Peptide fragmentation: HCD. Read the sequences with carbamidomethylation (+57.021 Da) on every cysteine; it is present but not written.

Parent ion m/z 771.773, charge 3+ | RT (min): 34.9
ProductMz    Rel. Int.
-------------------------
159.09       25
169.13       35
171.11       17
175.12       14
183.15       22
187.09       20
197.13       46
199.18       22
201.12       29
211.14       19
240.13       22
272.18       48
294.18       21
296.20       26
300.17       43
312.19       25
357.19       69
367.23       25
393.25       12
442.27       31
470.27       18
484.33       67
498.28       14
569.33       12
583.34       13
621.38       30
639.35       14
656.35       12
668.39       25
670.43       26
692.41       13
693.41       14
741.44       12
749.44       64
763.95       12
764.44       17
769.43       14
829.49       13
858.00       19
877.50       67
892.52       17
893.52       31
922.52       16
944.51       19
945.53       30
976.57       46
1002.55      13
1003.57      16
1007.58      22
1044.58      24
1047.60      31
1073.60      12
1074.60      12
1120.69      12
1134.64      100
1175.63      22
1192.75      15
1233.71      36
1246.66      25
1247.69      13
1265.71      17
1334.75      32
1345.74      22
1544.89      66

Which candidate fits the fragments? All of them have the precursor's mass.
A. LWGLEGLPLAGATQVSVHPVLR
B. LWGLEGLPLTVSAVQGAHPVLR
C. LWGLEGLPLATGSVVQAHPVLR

The peptide is LWGLEGLPLTVSAVQGAHPVLR (B).

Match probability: 0.99
Fragment ions:
immonium W	159.09
int. PV-CO	169.13
int. GL	171.11
y1	175.12
int. LP-CO	183.15
int. PV	197.13
int. TV	201.12
int. LP	211.14
a2	272.18
int. PLT-H2O	294.18
b2	300.17
int. PLT	312.19
b3	357.19
y4	484.33
int. PLTVSA	569.33
y5	621.38
y6	692.41
y7	749.44
y15-H2O(2+)	763.95
y15-NH3(2+)	764.44
b7	769.43
y16(2+)	829.49
y17(2+)	858.00
y8	877.50
y18(2+)	922.52
y9	976.57
y20(2+)	1007.58
y10	1047.60
y11	1134.64
y12	1233.71
y13	1334.75
y15	1544.89